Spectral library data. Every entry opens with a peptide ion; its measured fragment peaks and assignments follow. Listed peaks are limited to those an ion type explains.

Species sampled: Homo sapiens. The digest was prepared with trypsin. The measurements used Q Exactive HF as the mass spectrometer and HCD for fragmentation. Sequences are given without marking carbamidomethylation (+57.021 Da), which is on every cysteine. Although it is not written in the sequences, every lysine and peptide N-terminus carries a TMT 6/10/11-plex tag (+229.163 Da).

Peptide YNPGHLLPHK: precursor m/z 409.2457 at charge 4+
110.072 <100.00> <immonium H>
136.076 <5.44> <immonium Y>
167.093 <3.48> <int(GH-CO)>
195.088 <18.62> <int(GH)>
207.124 <4.60> <int(PH-CO)>
223.155 <13.39> <int(HL-CO)>
230.170 <67.68> <cleaved tag>
235.119 <10.58> <int(PH)>
251.150 <18.19> <int(HL)>
257.171 <25.63> <y2^2+>
292.140 <5.18> <int(PGH)>
305.697 <13.85> <y3^2+>
308.172 <13.32> <int(GHL)>
359.250 <2.46> <y1-NH3>
364.234 <3.33> <int(HLL)>
365.238 <15.72> <a1>
376.276 <70.65> <y1>
391.195 <2.93> <b5-NH3^2+>
393.233 <34.74> <b1>
399.708 <13.89> <b5^2+>
405.224 <2.68> <int(PGHL)>
456.250 <3.24> <b6^2+>
479.282 <13.54> <a2>
507.277 <65.62> <b2>
513.335 <27.83> <y2>
604.329 <3.69> <b3>
610.388 <34.11> <y3>
633.355 <2.54> <a4>
644.324 <3.92> <b4-NH3>
661.351 <29.27> <b4>
723.472 <4.21> <y4>
Conf.: 99%